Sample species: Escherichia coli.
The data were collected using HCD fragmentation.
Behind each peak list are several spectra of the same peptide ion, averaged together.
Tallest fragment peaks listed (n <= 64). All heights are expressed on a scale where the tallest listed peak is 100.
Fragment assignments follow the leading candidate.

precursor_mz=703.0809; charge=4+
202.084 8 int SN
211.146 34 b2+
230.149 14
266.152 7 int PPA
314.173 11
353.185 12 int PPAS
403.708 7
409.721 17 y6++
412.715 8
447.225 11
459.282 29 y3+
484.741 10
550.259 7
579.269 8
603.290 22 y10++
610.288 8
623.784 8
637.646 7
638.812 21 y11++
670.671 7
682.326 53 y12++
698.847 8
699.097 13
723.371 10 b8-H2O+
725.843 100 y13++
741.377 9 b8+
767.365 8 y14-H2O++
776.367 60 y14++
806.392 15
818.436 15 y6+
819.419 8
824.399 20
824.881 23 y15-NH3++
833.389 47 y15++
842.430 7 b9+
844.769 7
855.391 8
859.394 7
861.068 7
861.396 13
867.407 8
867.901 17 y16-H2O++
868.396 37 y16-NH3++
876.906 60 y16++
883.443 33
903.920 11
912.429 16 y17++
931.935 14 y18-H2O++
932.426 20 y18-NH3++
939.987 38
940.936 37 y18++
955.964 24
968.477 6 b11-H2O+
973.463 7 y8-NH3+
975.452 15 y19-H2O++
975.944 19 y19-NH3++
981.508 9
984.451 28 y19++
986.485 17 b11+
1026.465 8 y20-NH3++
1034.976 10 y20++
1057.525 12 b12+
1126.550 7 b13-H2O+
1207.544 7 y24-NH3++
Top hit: LPPASSSTTSGASNTSSASQGDIMDQRR
Confidence: 0.99
Molecular formula: C110H185N37O47S
Monoisotopic mass: 2808.2944 Da
Share of listed intensity explained: 71%
Order not fixed by the main ion series: L1-P2, P3-T8, S19-D22, I23-D25, Q26-R28